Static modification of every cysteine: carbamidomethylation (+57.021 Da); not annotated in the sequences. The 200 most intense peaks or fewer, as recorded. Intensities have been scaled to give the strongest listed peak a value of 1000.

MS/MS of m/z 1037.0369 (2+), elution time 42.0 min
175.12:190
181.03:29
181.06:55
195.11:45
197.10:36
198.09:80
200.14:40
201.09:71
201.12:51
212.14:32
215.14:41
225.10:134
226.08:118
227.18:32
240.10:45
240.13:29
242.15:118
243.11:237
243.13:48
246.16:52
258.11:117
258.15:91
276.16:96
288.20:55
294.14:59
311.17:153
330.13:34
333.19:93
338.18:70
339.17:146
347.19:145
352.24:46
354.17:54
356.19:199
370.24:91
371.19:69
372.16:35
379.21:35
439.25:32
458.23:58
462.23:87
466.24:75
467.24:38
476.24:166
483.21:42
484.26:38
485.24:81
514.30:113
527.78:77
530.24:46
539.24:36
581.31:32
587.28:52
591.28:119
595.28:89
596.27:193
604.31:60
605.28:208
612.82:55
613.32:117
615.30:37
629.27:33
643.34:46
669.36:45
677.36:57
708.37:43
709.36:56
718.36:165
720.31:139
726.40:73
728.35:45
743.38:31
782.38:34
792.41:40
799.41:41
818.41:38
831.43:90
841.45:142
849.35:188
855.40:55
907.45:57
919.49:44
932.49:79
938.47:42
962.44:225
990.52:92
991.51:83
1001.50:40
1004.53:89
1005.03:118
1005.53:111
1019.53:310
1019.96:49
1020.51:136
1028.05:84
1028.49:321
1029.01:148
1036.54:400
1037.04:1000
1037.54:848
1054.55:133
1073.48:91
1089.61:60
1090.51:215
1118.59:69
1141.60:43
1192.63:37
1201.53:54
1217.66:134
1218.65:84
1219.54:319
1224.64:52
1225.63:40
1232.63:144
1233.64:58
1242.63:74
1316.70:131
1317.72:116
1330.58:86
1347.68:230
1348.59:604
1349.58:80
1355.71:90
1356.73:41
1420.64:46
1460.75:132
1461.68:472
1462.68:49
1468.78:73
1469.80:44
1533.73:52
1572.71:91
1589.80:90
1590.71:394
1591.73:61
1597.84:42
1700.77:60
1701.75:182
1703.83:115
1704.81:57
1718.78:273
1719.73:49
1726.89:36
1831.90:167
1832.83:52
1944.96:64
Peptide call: KLQNELDNVSTLLEEAEK (prob. 99%)
Modified residues: none; Mass error: -2.2 ppm; Intensity explained: 39%; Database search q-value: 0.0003; Organism: Homo sapiens; Neutral mass: 2072.059 Da
Labelled peaks: y2-H2O 258.15; y2 276.16; int. EEA 330.13; y3 347.19; b3-H2O 352.24; int. LQN 356.19; b3 370.24; y4-H2O 458.23; y4 476.24; int. LQNE 485.24; b9++ 527.78; y5-H2O 587.28; y5 605.28; b11-H2O++ 612.82; b5 613.32; b12-H2O++ 669.36; y6 718.36; b13-NH3++ 726.40; b14++ 799.41; y7 831.43; b7 841.45; y16-H2O++ 907.45; y8 932.49; b8-NH3 938.47; y9-H2O 1001.50; y9 1019.53; parent-H2O++ 1028.05; parent++ 1037.04; parent++ 13C 1037.54; b9 1054.55; y10 1118.59; b10 1141.60; b11-H2O 1224.64; b11-H2O 13C 1225.63; y11 1232.63; y11 13C 1233.64; b11 1242.63; y12 1347.68; b12 1355.71; y13 1460.75; b13 1468.78; b13 13C 1469.80; y14 1589.80; b14 1597.84; y15 1703.83; b15 1726.89; y16 1831.90; y17 1944.96

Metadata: The sample is from Homo sapiens. Conditions of this sample: strain: HEK293T; material: cells; genotype: overexpression of GFP-USF2; treatment: GFP-Trap pull-down (bait GFP-USF2); extract: GFP-Trap eluate. Digest: trypsin. The measurements used Orbitrap Exploris 240 as the mass spectrometer and HCD for fragmentation.